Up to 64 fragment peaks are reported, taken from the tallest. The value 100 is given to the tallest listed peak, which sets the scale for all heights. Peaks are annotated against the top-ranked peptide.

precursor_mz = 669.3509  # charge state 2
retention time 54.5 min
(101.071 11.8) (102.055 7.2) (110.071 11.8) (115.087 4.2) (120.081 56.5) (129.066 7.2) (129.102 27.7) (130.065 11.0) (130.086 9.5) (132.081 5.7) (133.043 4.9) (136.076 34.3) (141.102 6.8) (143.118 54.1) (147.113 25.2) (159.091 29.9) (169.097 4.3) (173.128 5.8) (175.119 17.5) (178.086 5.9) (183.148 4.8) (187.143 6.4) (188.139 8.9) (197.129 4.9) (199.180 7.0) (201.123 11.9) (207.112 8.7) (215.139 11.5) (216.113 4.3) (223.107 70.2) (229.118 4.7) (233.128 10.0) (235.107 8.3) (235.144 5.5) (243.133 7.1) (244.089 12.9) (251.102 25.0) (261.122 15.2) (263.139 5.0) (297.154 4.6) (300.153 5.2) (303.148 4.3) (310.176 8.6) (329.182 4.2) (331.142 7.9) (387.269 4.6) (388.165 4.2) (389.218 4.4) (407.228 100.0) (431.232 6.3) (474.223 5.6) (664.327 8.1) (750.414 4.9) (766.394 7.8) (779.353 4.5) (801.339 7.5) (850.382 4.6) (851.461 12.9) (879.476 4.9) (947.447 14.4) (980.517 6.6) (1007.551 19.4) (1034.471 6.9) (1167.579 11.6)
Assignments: {"y1 +R": 175.119, "y3 +VI": 387.269, "y6 +TFD": 750.414, "y7 +T": 851.461, "y9 +GV": 1007.551, "y10 +C[+57.0215]": 1167.579, "b2 +[+57.0215]-LC[+57.0215]": 331.142, "b3 +G": 388.165, "a1": 143.118, "a2": 303.148, "immonium F": 120.081, "immonium C(cam)": 133.043}
Suggested sequence: [+57.0215]-LC[+57.0215]GVTTFDVIR (moderate)
Observed mass: 1336.687 Da

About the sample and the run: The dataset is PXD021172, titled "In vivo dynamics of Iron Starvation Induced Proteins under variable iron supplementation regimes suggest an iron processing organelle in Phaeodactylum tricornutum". Taxon: Phaeodactylum tricornutum. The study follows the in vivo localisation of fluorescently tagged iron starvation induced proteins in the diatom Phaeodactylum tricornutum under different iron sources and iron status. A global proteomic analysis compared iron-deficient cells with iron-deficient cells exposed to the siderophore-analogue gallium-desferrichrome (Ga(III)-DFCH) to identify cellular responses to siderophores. Sample conditions: material: cells. Proteolysis was carried out with trypsin. The instrument used was Q Exactive Plus.